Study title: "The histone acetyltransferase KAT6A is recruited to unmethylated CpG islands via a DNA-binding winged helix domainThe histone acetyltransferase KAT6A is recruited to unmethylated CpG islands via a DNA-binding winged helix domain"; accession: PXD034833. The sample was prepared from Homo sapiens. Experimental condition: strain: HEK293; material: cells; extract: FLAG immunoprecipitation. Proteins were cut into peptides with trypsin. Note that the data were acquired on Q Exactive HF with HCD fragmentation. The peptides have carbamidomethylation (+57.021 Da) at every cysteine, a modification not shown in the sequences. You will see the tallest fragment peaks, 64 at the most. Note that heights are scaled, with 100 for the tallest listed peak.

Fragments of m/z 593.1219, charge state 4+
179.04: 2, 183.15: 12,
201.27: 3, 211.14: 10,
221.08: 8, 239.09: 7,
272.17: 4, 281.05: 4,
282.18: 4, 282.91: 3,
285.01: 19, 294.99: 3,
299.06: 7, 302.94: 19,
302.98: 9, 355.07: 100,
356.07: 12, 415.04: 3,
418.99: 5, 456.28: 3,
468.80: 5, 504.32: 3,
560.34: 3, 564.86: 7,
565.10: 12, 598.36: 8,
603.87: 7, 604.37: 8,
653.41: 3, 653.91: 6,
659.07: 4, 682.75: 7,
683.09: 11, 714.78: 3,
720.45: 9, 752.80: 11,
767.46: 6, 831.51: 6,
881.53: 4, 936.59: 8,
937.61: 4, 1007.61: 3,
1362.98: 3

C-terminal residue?
Residue: arginine (R).

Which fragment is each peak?
a2: 183.15
y21(3+): 752.80
y19(3+) 13C: 683.09
b2: 211.14
y20(3+): 720.45
y8: 936.59
y5: 598.36
y11(2+) 13C: 604.37
y19(3+): 682.75
y11(2+): 603.87
y14(2+): 767.46
y15(2+): 831.51
y8(2+): 468.80
int PLA: 282.18
y18(3+): 659.07
y2: 272.17
y12(2+): 653.41
y9(2+): 504.32

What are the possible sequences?
LPLATIVKDLVAQAPLKPKTPR
Match probability: 0.99

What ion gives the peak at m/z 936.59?
m/z 936.59 is labelled y8, which refers to the last 8 residues (PLKPKTPR), charge 1+.